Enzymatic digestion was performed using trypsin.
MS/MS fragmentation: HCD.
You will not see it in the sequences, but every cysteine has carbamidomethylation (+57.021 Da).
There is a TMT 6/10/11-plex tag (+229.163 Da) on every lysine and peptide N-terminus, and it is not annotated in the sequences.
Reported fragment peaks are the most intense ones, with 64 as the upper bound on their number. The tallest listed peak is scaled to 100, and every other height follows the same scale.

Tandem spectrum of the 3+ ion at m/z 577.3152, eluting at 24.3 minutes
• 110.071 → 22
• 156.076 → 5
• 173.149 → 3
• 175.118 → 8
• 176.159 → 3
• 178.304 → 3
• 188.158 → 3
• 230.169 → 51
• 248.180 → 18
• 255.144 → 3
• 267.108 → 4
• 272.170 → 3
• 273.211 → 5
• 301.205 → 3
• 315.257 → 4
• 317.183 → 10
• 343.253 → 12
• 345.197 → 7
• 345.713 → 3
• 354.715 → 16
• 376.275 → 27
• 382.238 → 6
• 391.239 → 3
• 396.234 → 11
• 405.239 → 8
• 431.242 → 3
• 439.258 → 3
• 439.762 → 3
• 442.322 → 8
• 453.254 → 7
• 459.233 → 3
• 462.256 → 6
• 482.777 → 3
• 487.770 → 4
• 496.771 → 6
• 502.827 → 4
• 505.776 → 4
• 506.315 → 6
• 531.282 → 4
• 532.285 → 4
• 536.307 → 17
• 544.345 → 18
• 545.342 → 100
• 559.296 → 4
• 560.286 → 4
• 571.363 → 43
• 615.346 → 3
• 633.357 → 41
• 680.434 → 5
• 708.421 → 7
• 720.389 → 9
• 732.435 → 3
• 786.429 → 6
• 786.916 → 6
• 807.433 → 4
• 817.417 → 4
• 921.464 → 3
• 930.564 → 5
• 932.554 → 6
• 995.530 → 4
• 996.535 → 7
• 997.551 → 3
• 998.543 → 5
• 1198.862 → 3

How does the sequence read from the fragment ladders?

The precursor ion at m/z 577.3152 carries charge 3+, so its neutral mass is 1728.924 Da.

y ions read from the C-terminal end; the starting point is water plus a proton (19.018):
y1 376.275: +357.257 = K(+229.16)
y2 536.307: +160.032 = C(+57.02)
y3 633.357: +97.050 = P
y4 720.389: +87.032 = S
y6 921.464: +201.075 = perhaps N + S (order unknown)
Last y ion to MH+: 808.47 = a gap that this step does not resolve

b series, read from the N-terminus, beginning at a proton (1.007):
b1 343.253: +342.246 = L/I with the terminal +229.16
b2 442.322: +99.069 = V
b3 571.363: +129.041 = E
b4 708.421: +137.058 = H

From b 708.421, y 921.464 and the neutral mass: 101.05 = T

Combined: LVEHT[201.075 Da]SPCK. These steps give only the mass of each gap. Mass does not tell L from I, so L stands for either.

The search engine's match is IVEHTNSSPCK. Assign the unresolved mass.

201.075 = NS (calculated 201.075)
Total: 1728.923 Da calculated, 1728.924 Da from the precursor.

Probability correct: 99%
Peak annotations: [(376.275, "y1"), (536.307, "y2"), (633.357, "y3"), (317.183, "y3(2+)"), (720.389, "y4"), (921.464, "y6"), (343.253, "b1"), (442.322, "b2"), (571.363, "b3"), (708.421, "b4"), (354.715, "b4(2+)"), (405.239, "b5(2+)"), (462.256, "b6(2+)"), (505.776, "b7(2+)"), (615.346, "y3-H2O"), (345.713, "b4-H2O(2+)"), (396.234, "b5-H2O(2+)"), (453.254, "b6-H2O(2+)"), (496.771, "b7-H2O(2+)"), (315.257, "a1"), (267.108, "internal-EH"), (110.071, "imm. H"), (230.169, "tag ion")]